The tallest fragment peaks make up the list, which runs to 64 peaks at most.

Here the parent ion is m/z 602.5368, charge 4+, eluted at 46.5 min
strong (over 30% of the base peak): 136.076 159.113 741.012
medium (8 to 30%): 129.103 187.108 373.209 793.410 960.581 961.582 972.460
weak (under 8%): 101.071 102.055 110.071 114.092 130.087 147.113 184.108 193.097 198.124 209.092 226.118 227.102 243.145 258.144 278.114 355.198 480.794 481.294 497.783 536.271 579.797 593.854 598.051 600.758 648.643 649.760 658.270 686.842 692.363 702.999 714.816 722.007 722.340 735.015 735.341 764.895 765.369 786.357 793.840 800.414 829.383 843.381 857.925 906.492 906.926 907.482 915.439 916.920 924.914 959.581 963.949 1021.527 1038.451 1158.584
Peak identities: y1 147.11 | y3 373.21 | y4 536.27 | y6 692.36 | y7 793.41 | y8 906.49 | y9 1021.53 | y10 1158.58 | y10++ 579.80 | y13++ 764.90 | y14++ 800.41 | y15++ 857.93 | y16++ 915.44 | y17++ 972.46 | y17+++ 648.64 | y18+++ 703.00 | y19+++ 722.01 | y20+++ 741.01 | b2 187.11 | y1-H2O 129.10 | y1-NH3 130.09 | y2-H2O 258.14 | y3-H2O 355.20 | y16-NH3++ 906.93 | y17-NH3++ 963.95 | b3-H2O 226.12 | a2 159.11 | int PE-H2O 209.09 | int PE 227.10 | int NK 243.15 | int YN 278.11 | immonium Q 101.07 | immonium E 102.06 | immonium H 110.07 | immonium Y 136.08 | y19+++ iso1 722.34
Suggested sequence: SVGGYNDDANKQHDITGVYPEK
Confidence: firm, 99%
PTMs: none; Chemical formula: C103H155N29O38; Monoisotopic mass: 2406.1088 Da; Error: +3.9 ppm; Matched intensity: 75%; Backbone bonds with an ion: 16 of 21; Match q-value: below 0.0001

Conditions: Recorded for this sample: material: tempeh; extract: SDS lysate, S-Trap tryptic peptides. Peptides were produced with trypsin as the protease. Spectra were acquired by HCD fragmentation; the instrument was Orbitrap Exploris 480.